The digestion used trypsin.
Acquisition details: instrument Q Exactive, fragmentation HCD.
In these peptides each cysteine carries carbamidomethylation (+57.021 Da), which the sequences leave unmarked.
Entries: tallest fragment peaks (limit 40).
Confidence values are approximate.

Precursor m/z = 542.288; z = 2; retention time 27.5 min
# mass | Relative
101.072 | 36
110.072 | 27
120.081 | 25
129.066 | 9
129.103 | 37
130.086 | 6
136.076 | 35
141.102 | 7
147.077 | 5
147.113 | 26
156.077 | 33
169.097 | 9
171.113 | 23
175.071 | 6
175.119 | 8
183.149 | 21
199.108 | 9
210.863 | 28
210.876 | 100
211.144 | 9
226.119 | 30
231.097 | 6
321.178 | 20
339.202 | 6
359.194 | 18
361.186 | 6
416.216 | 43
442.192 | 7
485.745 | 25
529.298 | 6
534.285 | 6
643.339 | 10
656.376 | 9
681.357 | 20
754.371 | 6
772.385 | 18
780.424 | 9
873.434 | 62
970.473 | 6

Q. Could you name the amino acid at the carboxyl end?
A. K = lysine.

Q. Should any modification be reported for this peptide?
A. No, there is none to report.

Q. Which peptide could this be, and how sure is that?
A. {"LPTENIGPDK": "99%"}

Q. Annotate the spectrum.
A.
| m/z | ion |
|---|---|
| 147.113 | y1 +K |
| 359.194 | y3 +PD |
| 416.216 | y4 +G |
| 529.298 | y5 +I |
| 643.339 | y6 +N |
| 772.385 | y7 +E |
| 873.434 | y8 +T |
| 970.473 | y9 +P |
| 485.745 | y9(2+) |
| 211.144 | b2 +LP |
| 129.103 | y1-H2O |
| 130.086 | y1-NH3 |
| 754.371 | y7-H2O |
| 183.149 | a2 |
| 442.192 | int(PTEN) |